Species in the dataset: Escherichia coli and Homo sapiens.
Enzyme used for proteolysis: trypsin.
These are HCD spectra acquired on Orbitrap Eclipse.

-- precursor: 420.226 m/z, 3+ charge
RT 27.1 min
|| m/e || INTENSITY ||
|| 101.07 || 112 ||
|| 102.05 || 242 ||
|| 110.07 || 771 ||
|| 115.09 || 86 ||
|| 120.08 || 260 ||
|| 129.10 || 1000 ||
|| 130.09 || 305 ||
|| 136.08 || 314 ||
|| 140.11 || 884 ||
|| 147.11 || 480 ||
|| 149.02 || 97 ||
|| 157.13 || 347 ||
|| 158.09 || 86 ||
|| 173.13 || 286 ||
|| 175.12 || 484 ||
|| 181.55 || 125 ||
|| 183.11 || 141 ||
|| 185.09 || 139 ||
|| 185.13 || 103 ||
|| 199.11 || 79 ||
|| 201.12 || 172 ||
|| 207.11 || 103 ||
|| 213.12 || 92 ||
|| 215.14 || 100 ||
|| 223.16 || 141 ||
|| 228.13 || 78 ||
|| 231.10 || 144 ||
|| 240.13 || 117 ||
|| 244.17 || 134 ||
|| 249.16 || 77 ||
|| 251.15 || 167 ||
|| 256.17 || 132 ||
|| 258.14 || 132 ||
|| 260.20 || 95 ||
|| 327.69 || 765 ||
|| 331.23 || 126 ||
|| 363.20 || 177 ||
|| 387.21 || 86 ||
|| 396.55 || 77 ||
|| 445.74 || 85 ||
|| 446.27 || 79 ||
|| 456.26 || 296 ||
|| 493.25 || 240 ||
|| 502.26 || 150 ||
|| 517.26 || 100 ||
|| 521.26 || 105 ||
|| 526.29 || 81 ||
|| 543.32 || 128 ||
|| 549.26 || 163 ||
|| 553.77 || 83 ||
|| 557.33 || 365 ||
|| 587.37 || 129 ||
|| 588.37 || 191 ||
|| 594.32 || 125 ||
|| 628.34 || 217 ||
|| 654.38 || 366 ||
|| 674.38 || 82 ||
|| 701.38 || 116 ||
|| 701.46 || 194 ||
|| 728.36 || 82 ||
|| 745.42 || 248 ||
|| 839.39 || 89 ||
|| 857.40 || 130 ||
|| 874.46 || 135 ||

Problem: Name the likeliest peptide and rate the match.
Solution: AK[Propionyl]EEAERLEK
Confidence: 0.90
Could also be: none found

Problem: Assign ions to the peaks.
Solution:
102.05  imm(E)
129.10  y1-H2O
130.09  y1-NH3
147.11  y1
256.17  b2
258.14  y2-H2O
396.55  y9+++
493.25  y8-H2O++
502.26  y8++
594.32  y9++
674.38  y5
745.42  y6
874.46  y7